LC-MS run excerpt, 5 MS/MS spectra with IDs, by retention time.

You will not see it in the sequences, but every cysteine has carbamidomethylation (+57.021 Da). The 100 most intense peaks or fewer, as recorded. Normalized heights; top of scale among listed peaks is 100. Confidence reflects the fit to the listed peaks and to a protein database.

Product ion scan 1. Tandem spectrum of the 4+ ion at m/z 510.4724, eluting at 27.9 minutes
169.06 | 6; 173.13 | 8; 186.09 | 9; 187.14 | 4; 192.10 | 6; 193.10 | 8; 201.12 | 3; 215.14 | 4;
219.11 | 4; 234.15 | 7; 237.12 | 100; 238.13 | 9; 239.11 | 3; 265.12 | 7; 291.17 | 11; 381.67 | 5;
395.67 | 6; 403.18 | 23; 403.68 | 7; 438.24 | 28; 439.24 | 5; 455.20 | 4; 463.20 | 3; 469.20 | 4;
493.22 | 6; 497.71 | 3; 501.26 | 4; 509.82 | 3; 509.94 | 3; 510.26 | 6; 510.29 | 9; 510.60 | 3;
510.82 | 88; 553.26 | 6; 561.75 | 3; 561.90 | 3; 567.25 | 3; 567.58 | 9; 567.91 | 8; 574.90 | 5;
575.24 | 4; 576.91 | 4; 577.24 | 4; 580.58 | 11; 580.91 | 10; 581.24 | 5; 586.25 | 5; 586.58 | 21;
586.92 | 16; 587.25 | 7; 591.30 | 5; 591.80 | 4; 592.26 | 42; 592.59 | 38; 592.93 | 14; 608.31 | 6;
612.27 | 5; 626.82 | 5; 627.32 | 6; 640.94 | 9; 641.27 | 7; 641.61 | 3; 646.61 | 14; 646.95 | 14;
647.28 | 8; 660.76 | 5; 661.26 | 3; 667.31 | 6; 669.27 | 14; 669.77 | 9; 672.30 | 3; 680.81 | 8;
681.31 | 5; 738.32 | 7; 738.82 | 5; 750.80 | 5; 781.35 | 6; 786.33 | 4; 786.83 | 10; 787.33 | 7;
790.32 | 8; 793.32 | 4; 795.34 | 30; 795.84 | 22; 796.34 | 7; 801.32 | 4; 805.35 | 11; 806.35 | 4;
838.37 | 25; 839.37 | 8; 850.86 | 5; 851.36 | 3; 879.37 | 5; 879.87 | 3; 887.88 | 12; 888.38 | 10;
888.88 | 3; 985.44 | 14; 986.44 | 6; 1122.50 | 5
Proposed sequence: TYGQNDHTHFGNNDFGSK
Probability: 99%
Ions assigned:
186.09,int GQ
234.15,y2
237.12,a2
238.13,a2 isotope
239.11,int HT
265.12,b2
291.17,y3
438.24,y4
439.24,y4 isotope
493.22,y9²⁺
553.26,y5
561.75,y10²⁺
592.26,y16³⁺
592.59,y16³⁺ isotope
592.93,y16³⁺ 2nd isotope
612.27,y11²⁺
646.61,y17³⁺
646.95,y17³⁺ isotope
647.28,y17³⁺ 2nd isotope
667.31,y6
680.81,y12²⁺
681.31,y12²⁺ isotope
738.32,y13²⁺
738.82,y13²⁺ isotope
781.35,y7
786.33,y14-H2O²⁺
786.83,y14-NH3²⁺
787.33,y14-NH3²⁺ isotope
795.34,y14²⁺
795.84,y14²⁺ isotope
796.34,y14²⁺ 2nd isotope
801.32,b14²⁺
838.37,y8
839.37,y8 isotope
850.86,y15-NH3²⁺
851.36,y15-NH3²⁺ isotope
879.37,y16-NH3²⁺
879.87,y16-NH3²⁺ isotope
887.88,y16²⁺
888.38,y16²⁺ isotope
888.88,y16²⁺ 2nd isotope
985.44,y9
986.44,y9 isotope
1122.50,y10

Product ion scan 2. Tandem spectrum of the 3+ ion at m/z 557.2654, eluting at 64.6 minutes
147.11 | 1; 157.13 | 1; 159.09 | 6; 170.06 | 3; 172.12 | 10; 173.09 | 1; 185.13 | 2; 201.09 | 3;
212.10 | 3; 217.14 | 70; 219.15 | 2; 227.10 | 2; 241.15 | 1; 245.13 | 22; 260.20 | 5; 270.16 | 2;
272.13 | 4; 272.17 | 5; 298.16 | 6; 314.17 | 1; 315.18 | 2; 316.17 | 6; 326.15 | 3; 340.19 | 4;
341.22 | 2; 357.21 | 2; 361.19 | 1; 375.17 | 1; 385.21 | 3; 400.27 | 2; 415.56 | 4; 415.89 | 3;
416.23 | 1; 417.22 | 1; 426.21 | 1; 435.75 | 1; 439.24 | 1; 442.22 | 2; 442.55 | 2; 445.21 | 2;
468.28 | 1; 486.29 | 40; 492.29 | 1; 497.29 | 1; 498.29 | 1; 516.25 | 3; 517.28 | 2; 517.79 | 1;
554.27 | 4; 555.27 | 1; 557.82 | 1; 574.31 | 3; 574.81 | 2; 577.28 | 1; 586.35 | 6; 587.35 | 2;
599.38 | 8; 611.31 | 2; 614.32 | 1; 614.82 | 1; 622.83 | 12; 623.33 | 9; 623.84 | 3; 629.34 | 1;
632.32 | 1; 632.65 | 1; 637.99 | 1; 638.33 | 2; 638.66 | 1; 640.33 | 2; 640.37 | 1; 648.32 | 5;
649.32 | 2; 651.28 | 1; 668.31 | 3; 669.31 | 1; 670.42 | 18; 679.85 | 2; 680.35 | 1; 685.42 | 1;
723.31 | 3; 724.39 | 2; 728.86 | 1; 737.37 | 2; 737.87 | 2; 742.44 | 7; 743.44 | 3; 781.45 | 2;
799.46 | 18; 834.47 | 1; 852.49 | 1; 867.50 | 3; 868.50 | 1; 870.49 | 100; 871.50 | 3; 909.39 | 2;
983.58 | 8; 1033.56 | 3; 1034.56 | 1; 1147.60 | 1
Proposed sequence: HQDEVNWIAGDVMR
Probability: 90%
Ions assigned:
159.09,imm(W)
577.28,y5
648.32,y6
649.32,y6 isotope
723.31,b6
909.39,b7
Apparently also in the isolation window: MIAEAIPELK (2+, m/z 557.81): y1 147.11, b2 245.13, y2 260.20, b3 316.17, b4 445.21, y4 486.29, b5 516.25, y5 599.38, b6 629.34, y6 670.42, y7 799.46, y8 870.49, y9 983.58

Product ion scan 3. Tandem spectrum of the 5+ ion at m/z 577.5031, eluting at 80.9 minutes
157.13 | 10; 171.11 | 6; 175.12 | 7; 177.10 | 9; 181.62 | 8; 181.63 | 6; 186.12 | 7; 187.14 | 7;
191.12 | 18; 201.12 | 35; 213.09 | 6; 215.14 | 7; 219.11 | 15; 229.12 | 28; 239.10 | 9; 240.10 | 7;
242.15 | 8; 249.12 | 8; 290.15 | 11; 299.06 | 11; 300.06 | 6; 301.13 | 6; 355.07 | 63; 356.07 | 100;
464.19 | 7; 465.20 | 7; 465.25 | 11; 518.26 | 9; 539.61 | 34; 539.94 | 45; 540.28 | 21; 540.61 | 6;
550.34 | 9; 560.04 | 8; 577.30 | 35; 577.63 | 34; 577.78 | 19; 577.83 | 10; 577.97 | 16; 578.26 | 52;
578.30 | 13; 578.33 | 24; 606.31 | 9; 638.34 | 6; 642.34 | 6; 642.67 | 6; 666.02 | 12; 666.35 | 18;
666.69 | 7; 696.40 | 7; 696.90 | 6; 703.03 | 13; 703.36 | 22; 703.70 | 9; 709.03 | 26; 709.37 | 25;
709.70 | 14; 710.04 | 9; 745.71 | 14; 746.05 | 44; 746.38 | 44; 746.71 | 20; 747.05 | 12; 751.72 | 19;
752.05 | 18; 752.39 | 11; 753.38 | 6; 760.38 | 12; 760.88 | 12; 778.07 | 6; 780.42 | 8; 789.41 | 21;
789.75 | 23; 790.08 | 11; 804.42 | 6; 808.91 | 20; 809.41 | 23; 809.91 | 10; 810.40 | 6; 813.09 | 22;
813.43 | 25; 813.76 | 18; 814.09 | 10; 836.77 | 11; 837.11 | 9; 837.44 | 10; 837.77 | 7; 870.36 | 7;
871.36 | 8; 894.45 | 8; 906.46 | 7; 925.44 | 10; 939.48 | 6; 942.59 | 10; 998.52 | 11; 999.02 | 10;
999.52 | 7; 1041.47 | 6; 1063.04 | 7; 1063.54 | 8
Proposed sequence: VEFAALQEALDHALTEKEGKDQELAK
Probability: 99%
Ions assigned:
201.12,a2
229.12,b2
290.15,int FAA
518.26,b5
642.34,y17³⁺
642.67,y17³⁺ isotope
703.36,y6
709.03,y19³⁺
709.37,y19³⁺ isotope
709.70,y19³⁺ 2nd isotope
710.04,y19³⁺ 3rd isotope
751.72,y20³⁺
752.05,y20³⁺ isotope
752.39,y20³⁺ 2nd isotope
780.42,y14²⁺
789.41,y21³⁺
789.75,y21³⁺ isotope
790.08,y21³⁺ 2nd isotope
813.09,y22³⁺
813.43,y22³⁺ isotope
813.76,y22³⁺ 2nd isotope
814.09,y22³⁺ 3rd isotope
836.77,y23³⁺
837.11,y23³⁺ isotope
837.44,y23³⁺ 2nd isotope
837.77,y23³⁺ 3rd isotope
906.46,y16²⁺
1063.04,y19²⁺
1063.54,y19²⁺ isotope

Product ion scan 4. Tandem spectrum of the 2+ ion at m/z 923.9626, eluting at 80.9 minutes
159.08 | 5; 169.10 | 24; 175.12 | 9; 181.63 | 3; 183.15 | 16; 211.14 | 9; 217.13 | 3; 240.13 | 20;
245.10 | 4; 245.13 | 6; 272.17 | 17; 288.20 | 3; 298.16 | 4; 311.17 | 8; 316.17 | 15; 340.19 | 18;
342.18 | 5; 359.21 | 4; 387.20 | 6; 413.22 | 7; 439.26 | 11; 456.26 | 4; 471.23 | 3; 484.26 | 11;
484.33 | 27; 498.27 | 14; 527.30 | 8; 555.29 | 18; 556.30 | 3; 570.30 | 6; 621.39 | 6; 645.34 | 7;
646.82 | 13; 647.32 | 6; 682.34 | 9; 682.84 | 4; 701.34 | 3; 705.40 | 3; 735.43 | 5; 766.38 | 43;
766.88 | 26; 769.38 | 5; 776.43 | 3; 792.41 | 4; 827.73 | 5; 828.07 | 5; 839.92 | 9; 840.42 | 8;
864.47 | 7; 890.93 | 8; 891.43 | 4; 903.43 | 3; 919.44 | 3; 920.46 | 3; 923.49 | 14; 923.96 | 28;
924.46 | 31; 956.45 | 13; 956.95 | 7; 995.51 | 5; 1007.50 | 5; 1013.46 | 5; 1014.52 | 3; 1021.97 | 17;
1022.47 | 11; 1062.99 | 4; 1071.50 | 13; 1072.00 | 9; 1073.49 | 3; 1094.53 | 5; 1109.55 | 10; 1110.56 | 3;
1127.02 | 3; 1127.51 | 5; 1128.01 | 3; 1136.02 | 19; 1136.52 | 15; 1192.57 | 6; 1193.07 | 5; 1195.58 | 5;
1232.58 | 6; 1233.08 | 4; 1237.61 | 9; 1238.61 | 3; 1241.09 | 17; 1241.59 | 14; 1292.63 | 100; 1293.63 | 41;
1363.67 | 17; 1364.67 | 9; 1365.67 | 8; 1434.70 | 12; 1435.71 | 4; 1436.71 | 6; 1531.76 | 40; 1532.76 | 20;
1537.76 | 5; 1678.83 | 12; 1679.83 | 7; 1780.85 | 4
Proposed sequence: APFPAAPTSSQFFPEPR
Probability: 99%
Ions assigned:
169.10,b2
175.12,y1
217.13,int PF-CO
240.13,int PAA
245.13,int PF
272.17,y2
298.16,b3-H2O
316.17,b3
342.18,int PFP
387.20,int FPAA
413.22,b4
456.26,a5
471.23,int FPEP
484.26,b5
498.27,y4
527.30,a6
555.29,b6
556.30,b6 isotope
645.34,y5
646.82,y11²⁺
647.32,y11²⁺ isotope
682.34,y12²⁺
682.84,y12²⁺ isotope
766.38,y14²⁺
766.88,y14²⁺ isotope
792.41,y6
839.92,y15²⁺
840.42,y15²⁺ isotope
903.43,y7-NH3
920.46,y7
923.96,precursor²⁺
924.46,precursor²⁺ isotope
1007.50,y8
1094.53,y9
1195.58,y10
1292.63,y11
1293.63,y11 isotope
1363.67,y12
1364.67,y12 isotope
1434.70,y13
1435.71,y13 isotope
1531.76,y14
1532.76,y14 isotope
1678.83,y15
1679.83,y15 isotope
Apparently also in the isolation window: SAMPIEVMMNETAQQNMENHPVIR (3+, m/z 924.10): b2 159.08, y2 288.20, y4 484.33, y5 621.39, y6 735.43, y7 864.47, y8 995.51, y9 1109.55, y10 1237.61, y11 1365.67, y12 1436.71, y13 1537.76, y15 1780.85

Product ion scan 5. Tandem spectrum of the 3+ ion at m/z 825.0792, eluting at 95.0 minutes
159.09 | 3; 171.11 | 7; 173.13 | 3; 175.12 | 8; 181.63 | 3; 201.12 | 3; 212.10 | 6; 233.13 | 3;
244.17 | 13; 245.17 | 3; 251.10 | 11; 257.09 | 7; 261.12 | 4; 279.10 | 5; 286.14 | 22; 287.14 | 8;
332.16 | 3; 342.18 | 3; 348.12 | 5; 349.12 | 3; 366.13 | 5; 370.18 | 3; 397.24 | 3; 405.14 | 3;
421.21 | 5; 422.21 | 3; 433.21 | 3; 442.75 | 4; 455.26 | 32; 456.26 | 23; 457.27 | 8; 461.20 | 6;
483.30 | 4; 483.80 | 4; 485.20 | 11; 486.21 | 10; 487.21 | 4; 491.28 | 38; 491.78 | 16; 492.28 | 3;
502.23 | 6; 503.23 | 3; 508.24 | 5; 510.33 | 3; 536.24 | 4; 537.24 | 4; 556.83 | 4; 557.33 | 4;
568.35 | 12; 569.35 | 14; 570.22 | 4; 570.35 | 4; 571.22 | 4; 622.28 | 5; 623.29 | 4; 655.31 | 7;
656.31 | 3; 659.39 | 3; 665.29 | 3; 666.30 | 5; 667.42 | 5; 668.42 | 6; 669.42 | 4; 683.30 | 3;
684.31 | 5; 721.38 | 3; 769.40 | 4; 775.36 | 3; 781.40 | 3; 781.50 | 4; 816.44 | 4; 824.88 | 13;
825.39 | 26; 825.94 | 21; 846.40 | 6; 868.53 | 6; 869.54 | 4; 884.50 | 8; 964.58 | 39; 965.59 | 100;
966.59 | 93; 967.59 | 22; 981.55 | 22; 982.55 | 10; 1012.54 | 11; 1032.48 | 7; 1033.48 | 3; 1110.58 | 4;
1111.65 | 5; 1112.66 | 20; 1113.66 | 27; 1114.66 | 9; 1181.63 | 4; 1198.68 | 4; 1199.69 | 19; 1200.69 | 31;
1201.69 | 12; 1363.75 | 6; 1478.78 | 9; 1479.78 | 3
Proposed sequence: AGFEAAEVAWPYAEPPQALASAAR
Probability: 90%
Ions assigned:
159.09,imm(W)
175.12,y1
442.75,y9²⁺
491.28,y10²⁺
491.78,y10²⁺ isotope
492.28,y10²⁺ 2nd isotope
659.39,y7
721.38,y14²⁺
775.36,b8
846.40,b9
884.50,y9
981.55,y10
982.55,y10 isotope
1032.48,b10
1033.48,b10 isotope
1110.58,y11
1181.63,y12
Apparently also in the isolation window: GIDYSFPSLVLPNPK (2+, m/z 823.95): b2 171.11, y2 244.17, b3 286.14, y4 455.26, b5 536.24, y5 568.35, y6 667.42, b6 683.30, y9 964.58, y10 1111.65, y11 1198.68

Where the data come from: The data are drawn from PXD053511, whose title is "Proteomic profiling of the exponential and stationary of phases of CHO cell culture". Sample origin: Cricetulus griseus. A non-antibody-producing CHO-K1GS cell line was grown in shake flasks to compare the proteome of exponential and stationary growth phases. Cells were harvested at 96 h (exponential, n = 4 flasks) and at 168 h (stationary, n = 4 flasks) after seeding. The sample: strain: CHO-K1GS (non-antibody producing); material: cell pellet; medium: CD FortiCHO with 4 mM L-glutamine; treatment: cycloheximide before harvest; dose: 100 µg/ml for 5 min; time: 96 h (exponential phase). Proteins were digested with trypsin. For these measurements the instrument was Orbitrap Eclipse and fragmentation was done by HCD.